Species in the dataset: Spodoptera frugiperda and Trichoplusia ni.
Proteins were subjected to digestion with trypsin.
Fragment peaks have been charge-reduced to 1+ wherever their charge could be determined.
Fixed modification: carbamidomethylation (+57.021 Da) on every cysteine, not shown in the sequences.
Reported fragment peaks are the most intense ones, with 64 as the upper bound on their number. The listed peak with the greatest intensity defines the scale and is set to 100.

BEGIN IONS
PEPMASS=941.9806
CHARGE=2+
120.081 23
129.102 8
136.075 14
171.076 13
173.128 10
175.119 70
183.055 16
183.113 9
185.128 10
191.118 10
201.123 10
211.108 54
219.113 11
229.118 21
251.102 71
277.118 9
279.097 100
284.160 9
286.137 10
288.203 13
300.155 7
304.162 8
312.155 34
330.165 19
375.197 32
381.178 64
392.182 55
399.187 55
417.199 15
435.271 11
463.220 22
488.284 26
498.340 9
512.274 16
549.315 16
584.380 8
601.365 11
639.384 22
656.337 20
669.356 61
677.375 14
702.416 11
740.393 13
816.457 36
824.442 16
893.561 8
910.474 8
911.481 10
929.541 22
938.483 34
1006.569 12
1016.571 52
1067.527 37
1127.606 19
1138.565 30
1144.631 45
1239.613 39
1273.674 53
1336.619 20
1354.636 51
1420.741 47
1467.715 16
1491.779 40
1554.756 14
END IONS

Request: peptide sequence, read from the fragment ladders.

The precursor, m/z 941.9806 with charge state 2+, has neutral mass 1881.947 Da.

Stepping through the y ions from the C-terminus, beginning from water plus a proton (19.018):
y1 175.119: +156.101 = R
y2 304.162: +129.043 = E
y3 375.197: +71.035 = A
y4 488.284: +113.087 = L/I
y5 601.365: +113.081 = L/I
y6 702.416: +101.051 = T
y7 816.457: +114.041 = N
y8 929.541: +113.084 = L/I
y9 1016.571: +87.030 = S
y10 1144.631: +128.060 = Q
y11 1273.674: +129.043 = E
y12 1420.741: +147.067 = F
y13 1491.779: +71.038 = A
The whole peptide (MH+) lies 391.17 above the last y ion, matching a gap (residues unknown)

The b ions, taken from the N-terminus, build up from a proton (1.007):
b2 279.097: +278.090 = a mass that would fit D + Y, or F + M, or M + M(+15.99)
b3 392.182: +113.085 = L/I
b4 463.220: +71.038 = A

Putting the steps together: [278.090]LAFEQSLNTLLAER. This is not a full sequence. Mass does not tell L from I, so L stands for either.

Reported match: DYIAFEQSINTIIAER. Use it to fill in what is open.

Gap 278.090 -> DY (278.090)
Peptide mass: 1881.947 Da (calculated).

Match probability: 99%
Fragment assignments:
279.097 b2
251.102 a2
175.119 y1
392.182 b3
1273.674 y11
1016.571 y9
1420.741 y12
1144.631 y10
1491.779 y13
816.457 y7
375.197 y3
488.284 y4
120.081 imm F
463.220 b4
929.541 y8
1127.606 y10-NH3
136.075 imm Y
702.416 y6
219.113 int. AF
601.365 y5
201.123 int. SI
191.118 int. AF-CO
185.128 int. IA
173.128 int. SI-CO
277.118 int. FE
183.113 int. SI-H2O
304.162 y2